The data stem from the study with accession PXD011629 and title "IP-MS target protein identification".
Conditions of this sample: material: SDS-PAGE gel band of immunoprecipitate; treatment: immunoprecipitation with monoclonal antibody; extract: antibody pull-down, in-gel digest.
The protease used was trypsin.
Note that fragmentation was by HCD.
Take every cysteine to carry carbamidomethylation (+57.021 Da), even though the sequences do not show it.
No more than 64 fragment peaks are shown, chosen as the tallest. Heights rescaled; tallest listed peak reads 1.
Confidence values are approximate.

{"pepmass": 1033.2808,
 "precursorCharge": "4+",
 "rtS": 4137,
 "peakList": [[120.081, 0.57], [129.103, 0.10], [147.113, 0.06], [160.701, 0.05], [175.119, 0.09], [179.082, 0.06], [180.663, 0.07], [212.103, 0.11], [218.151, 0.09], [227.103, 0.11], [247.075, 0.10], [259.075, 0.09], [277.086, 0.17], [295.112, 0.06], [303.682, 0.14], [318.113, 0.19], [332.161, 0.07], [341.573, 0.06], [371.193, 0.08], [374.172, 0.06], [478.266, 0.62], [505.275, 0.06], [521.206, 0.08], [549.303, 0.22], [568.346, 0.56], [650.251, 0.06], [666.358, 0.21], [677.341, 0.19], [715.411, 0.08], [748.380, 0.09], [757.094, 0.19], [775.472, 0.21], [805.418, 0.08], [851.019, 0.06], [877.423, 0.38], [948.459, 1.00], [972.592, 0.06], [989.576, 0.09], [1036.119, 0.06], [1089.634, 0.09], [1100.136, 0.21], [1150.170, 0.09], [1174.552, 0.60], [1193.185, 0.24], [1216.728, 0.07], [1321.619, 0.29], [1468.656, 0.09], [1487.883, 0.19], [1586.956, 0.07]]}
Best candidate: QFAPIHAEAPEFM(ox)EMSVEQEILVTGIKVVDLLAPYAK
Confidence in the match: 0.55
Next best: QFAPIHAEAPEFMEM(ox)SVEQEILVTGIKVVDLLAPYAK, 0.35
These differ only in where the modification sits.
Taxon: Homo sapiens
Measured neutral mass: 4129.094 Da
Peak identities, taking the likeliest candidate:
y1: 147.113
y2: 218.151
y4: 478.266
y5: 549.303
y7: 775.472
y11: 1216.728
y14: 1487.883
y15: 1586.956
y20++: 1100.136
y22++: 1193.185
y1-H2O: 129.103
b6-NH3: 677.341
b7-NH3: 748.380
b8-NH3: 877.423
b9-NH3: 948.459
b11-NH3: 1174.552
b12-NH3: 1321.619
b13-NH3: 1468.656
int(PE): 227.103
int(M(ox)E-H2O): 259.075
int(M(ox)E): 277.086
int(FM(ox)): 295.112
int(APY): 332.161
int(QEI): 371.193
int(PEF): 374.172
int(PEFM(ox)): 521.206
int(PEFM(ox)E): 650.251
Imm-F: 120.081